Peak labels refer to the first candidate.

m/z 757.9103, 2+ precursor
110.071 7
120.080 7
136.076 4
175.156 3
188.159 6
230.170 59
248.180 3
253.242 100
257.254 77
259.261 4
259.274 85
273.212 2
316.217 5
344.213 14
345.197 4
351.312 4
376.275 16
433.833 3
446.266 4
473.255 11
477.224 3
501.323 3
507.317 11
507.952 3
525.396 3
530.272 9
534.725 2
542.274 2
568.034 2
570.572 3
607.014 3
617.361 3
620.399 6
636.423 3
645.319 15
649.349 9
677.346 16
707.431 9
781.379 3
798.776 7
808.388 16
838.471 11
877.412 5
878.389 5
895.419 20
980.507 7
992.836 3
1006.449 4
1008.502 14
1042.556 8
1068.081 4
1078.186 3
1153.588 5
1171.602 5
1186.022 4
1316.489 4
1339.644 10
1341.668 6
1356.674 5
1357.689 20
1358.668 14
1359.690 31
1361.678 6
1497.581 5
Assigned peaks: F immonium at 120.080, intact tag at 230.170, a1 at 316.217, b1 at 344.213, y1 at 376.275, b2 at 473.255, y2 at 507.317, b3 at 530.272, y3 at 620.399, a4 at 649.349, b4 at 677.346, y4 at 707.431, b5 at 808.388, y5 at 838.471, b6-H2O at 877.412, b6-NH3 at 878.389, b6 at 895.419, a7 at 980.507, b7 at 1008.502, y7 at 1042.556, y8-H2O at 1153.588, y8 at 1171.602
Potential peptides:
#1 (+229.16)-NEGFMSLMK(+229.16) - high, 99%
Theoretical neutral mass: 1513.8039 Da; Intensity explained: 36%; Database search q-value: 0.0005; Protein match: ADP/ATP translocase (MGAL_10B012675, A0A8B6GV47); Species: Mytilus galloprovincialis; Measured neutral mass: 1513.806 Da; Residues whose order the peaks leave open: none

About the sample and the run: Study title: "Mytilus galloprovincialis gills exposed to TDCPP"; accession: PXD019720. The sample derives from Mytilus galloprovincialis. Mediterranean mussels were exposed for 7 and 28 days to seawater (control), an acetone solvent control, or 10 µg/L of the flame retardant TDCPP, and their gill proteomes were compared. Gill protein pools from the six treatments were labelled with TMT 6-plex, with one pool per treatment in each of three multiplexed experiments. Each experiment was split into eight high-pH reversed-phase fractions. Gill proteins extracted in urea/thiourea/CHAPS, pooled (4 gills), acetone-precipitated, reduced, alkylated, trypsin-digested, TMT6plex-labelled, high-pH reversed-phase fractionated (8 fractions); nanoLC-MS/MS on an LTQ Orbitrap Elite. Experimental condition: run type: fraction series; material: gills; mixed conditions: control, solvent control (acetone) and TDCPP 10 µg/L at 7 and 28 days; extract: high pH reversed-phase peptide fraction; fraction: fraction 6. The peptides result from digestion with trypsin. What were the spectra measured on? LTQ Orbitrap Elite.